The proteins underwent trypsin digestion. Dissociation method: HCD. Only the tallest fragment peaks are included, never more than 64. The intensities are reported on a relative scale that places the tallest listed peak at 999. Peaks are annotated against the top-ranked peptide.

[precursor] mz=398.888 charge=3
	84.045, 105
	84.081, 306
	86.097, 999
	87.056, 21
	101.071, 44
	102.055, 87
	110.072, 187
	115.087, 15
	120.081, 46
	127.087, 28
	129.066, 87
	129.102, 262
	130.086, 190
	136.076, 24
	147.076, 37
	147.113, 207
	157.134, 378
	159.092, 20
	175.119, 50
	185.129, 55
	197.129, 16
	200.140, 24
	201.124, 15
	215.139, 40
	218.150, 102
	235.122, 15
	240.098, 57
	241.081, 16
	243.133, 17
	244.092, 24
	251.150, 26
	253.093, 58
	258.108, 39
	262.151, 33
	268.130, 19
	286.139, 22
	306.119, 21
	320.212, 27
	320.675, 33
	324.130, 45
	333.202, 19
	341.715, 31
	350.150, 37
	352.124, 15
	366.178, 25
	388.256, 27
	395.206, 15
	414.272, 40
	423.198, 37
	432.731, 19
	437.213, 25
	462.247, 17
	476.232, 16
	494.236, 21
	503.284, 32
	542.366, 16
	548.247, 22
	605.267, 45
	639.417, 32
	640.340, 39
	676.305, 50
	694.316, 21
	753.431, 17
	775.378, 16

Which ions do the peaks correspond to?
{"84.045": "imm E-H2O", "84.081": "imm K-NH3", "86.097": "imm L/I", "101.071": "imm Q", "102.055": "imm E", "110.072": "imm H", "129.102": "y1-H2O", "130.086": "y1-NH3", "147.113": "y1", "157.134": "a2", "185.129": "b2", "200.140": "y2-H2O", "201.124": "y2-NH3", "215.139": "internal LE-CO", "218.150": "y2", "240.098": "internal EQ-H2O", "243.133": "internal LE", "251.150": "internal LH", "253.093": "internal HD", "258.108": "internal EQ", "286.139": "internal DAV", "320.675": "y6 2+", "324.130": "internal HDA", "366.178": "internal LHD", "388.256": "y4", "423.198": "internal HDAV", "432.731": "y8-NH3 2+", "437.213": "internal LHDA", "494.236": "internal QLHD", "503.284": "y5", "640.340": "y6", "753.431": "y7"}

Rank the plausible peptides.
ALEQLHDAVAK
Match confidence: high

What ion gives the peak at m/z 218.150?
m/z 218.150 = y2; the last 2 residues (AK), charge 1+.

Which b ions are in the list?
b2.